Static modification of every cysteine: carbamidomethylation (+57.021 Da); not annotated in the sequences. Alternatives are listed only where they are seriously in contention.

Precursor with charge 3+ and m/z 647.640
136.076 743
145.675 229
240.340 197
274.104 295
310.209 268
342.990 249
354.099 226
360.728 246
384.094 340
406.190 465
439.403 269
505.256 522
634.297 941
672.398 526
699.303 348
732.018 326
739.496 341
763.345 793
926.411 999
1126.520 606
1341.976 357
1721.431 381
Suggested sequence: DGTLAGSNVSLYEEVCAR, good
Bonds covered: 7 of 17
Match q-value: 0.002
Neutral mass: 1939.898 Da
Residues the ladder does not order: D1-T3, L4-V9, S10-L11, C16-R18
Peak labels: {"136.08": "imm Y", "274.10": "b3", "406.19": "y3", "505.26": "y4", "634.30": "y5", "699.30": "b8-17", "763.35": "y6", "926.41": "y7", "1126.52": "y9"}

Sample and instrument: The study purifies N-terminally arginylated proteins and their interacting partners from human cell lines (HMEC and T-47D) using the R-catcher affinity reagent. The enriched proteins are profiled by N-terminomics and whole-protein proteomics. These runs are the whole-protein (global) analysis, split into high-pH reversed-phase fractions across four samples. Experimental condition: organism: Homo sapiens; material: cell line lysate, R-catcher-enriched proteins; treatment: R-catcher pull-down (N-terminal arginylation binder); extract: whole-protein tryptic digest, high-pH RPLC fractionated; fraction: high-pH fraction 08. Protease for the digest: trypsin. Tandem mass spectra were obtained on Q Exactive by means of HCD fragmentation.